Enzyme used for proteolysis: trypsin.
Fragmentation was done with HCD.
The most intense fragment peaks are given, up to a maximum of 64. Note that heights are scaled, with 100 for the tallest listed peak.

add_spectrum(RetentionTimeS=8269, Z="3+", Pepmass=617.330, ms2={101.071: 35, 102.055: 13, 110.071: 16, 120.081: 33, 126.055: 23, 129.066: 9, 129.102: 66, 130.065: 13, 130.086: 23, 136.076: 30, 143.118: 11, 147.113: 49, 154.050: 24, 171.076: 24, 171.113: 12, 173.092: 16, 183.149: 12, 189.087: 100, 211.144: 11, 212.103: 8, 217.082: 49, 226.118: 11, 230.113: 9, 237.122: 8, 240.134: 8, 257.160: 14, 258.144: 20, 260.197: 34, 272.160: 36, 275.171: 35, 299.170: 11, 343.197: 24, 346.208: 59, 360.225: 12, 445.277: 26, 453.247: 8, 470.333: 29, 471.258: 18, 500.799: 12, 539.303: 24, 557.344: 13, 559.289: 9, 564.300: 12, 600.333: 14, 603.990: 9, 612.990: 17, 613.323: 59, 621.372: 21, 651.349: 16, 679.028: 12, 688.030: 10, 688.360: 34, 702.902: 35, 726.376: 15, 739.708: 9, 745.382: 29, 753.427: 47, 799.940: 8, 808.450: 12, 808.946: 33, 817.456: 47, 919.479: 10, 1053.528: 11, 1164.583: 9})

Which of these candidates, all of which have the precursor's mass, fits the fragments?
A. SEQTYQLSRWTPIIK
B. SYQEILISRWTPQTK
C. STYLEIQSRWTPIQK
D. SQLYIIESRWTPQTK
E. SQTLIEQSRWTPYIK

A
b and y ion matches: 10 for A, 1 for B, 3 for C, 1 for D and 3 for E.

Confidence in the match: 0.99
Peak annotations:
m/z 101.071: immonium Q
m/z 102.055: immonium E
m/z 129.102: y1-18
m/z 130.086: y1-17
m/z 136.076: immonium Y
m/z 147.113: y1
m/z 189.087: a2
m/z 217.082: b2
m/z 260.197: y2
m/z 470.333: y4
m/z 500.799: y8^2
m/z 557.344: y9^2
m/z 621.372: y10^2
m/z 702.902: y11^2
m/z 753.427: y12^2
m/z 808.450: y13-18^2
m/z 808.946: y13-17^2
m/z 817.456: y13^2